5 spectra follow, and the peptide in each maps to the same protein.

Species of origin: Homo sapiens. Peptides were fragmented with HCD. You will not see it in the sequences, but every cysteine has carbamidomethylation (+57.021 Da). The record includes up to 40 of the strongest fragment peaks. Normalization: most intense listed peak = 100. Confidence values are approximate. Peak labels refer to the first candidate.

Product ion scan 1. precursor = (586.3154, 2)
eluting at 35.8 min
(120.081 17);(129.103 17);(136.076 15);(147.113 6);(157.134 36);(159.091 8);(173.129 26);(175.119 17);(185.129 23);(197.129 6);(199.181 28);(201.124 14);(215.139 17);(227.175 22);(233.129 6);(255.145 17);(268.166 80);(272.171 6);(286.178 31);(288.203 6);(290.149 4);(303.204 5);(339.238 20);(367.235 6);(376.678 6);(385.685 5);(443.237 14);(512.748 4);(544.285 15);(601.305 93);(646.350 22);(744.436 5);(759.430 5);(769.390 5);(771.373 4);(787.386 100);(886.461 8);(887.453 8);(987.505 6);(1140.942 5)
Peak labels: 175.119 is y1 | 272.171 is y2 | 443.237 is y4 | 544.285 is y5 | 601.305 is y6 | 787.386 is y7 | 886.461 is y8 | 987.505 is y9 | 185.129 is b2 | 286.178 is b3 | 255.145 is y2-NH3 | 385.685 is y7-NH3^2 | 268.166 is b3-H2O | 367.235 is b4-H2O | 157.134 is a2 | 173.129 is int TV-CO | 197.129 is int LT-H2O | 201.124 is int TV | 215.139 is int LT | 159.091 is imm W
Peptide: ALTVWGTGNPR - 0.99

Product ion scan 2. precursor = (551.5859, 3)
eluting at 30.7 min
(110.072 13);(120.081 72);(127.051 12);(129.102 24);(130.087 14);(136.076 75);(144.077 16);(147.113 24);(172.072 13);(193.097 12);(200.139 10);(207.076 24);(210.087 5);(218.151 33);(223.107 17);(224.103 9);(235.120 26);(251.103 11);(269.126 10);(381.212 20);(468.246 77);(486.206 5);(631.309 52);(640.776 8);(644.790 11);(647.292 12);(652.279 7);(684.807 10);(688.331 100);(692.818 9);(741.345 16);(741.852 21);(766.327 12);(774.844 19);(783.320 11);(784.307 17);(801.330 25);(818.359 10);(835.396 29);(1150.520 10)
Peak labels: 147.113 is y1 | 218.151 is y2 | 381.212 is y3 | 468.246 is y4 | 631.309 is y5 | 688.331 is y6 | 835.396 is y7 | 1150.520 is y10 | 692.818 is y12^2 | 741.345 is y13^2 | 172.072 is b2 | 269.126 is b3 | 818.359 is b8 | 129.102 is y1-H2O | 130.087 is y1-NH3 | 200.139 is y2-H2O | 486.206 is b5-NH3 | 801.330 is b8-NH3 | 144.077 is a2 | 223.107 is int YS-CO | 235.120 is int PH | 251.103 is int YS | 647.292 is int PPHNSN | 110.072 is imm H | 120.081 is imm F | 136.076 is imm Y | 741.852 is y13^2 13C
Peptide: NGPPHNSNFGYSYAK - 0.99

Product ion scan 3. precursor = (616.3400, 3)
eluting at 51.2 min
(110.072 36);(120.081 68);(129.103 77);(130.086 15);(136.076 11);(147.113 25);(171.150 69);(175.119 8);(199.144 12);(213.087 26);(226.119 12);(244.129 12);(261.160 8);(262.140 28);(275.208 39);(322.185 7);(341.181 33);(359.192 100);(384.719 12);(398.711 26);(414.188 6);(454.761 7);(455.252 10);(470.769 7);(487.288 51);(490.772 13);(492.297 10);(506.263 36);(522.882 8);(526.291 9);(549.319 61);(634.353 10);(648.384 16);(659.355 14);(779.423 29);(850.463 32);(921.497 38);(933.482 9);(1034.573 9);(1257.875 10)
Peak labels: 175.119 is y1 | 322.185 is y2 | 492.297 is y4 | 549.319 is y5 | 648.384 is y6 | 779.423 is y7 | 850.463 is y8 | 921.497 is y9 | 1034.573 is y10 | 226.119 is b2 | 634.353 is y12-NH3^2 | 659.355 is b6-NH3 | 398.711 is b7-NH3^2 | 454.761 is b8-H2O^2 | 455.252 is b8-NH3^2 | 490.772 is b9-NH3^2 | 526.291 is b10-NH3^2 | 261.160 is int LF | 110.072 is imm H | 120.081 is imm F
Peptide: QPTHVIHLAAMVGGLFR - 0.99

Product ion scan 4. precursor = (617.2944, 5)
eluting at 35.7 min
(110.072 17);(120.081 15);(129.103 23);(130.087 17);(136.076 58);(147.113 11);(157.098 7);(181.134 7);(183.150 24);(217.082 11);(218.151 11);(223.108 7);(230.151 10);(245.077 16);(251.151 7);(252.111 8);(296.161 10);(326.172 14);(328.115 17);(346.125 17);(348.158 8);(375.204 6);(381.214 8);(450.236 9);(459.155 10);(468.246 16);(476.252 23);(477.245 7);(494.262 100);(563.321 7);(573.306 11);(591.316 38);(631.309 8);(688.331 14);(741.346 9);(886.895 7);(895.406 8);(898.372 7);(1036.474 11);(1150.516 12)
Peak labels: 147.113 is y1 | 218.151 is y2 | 381.214 is y3 | 468.246 is y4 | 631.309 is y5 | 688.331 is y6 | 1036.474 is y9 | 1150.516 is y10 | 741.346 is y13^2 | 895.406 is y16^2 | 230.151 is b2 | 494.262 is b4 | 591.316 is b5 | 296.161 is b5^2 | 129.103 is y1-H2O | 130.087 is y1-NH3 | 450.236 is y4-H2O | 886.895 is y16-NH3^2 | 157.098 is b3-H2O^2 | 476.252 is b4-H2O | 573.306 is b5-H2O | 563.321 is a5 | 217.082 is int DE-CO | 245.077 is int DE | 251.151 is int IH | 252.111 is int HN | 326.172 is int PID | 328.115 is int DET-H2O | 346.125 is int DET | 110.072 is imm H | 120.081 is imm F | 136.076 is imm Y
Peptide: KTTYPIDETMIHNGPPHNSNFGYSYAK - 0.99

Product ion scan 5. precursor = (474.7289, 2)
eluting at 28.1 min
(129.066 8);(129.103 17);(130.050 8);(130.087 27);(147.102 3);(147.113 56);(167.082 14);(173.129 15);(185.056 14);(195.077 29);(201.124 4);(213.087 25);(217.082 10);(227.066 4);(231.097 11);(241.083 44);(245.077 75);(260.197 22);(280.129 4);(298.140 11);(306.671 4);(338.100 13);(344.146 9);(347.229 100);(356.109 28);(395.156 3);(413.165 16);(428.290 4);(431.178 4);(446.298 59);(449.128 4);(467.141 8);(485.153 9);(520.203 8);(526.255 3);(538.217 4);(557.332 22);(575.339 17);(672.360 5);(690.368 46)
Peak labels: 147.113 is y1 | 260.197 is y2 | 347.229 is y3 | 446.298 is y4 | 575.339 is y5 | 690.368 is y6 | 129.103 is y1-H2O | 130.087 is y1-NH3 | 428.290 is y4-H2O | 557.332 is y5-H2O | 672.360 is y6-H2O | 241.083 is b2-H2O | 356.109 is b3-H2O | 485.153 is b4-H2O | 231.097 is a2 | 173.129 is int SI-CO | 201.124 is int SI | 217.082 is int ED-CO | 227.066 is int ED-H2O | 245.077 is int ED | 344.146 is int DEV | 431.178 is int DEVS
Peptide: EEDEVSIK - 0.99

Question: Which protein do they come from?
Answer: GDP-L-fucose synthase (GFUS, Q13630).

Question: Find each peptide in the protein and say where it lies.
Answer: QPTHVIHLAAMVGGLFR (62-78), KTTYPIDETMIHNGPPHNSNFGYSYAK (121-147), NGPPHNSNFGYSYAK (133-147), ALTVWGTGNPR (204-214), EEDEVSIK (246-253).

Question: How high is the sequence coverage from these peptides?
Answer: 63 of 321 residues covered (20%).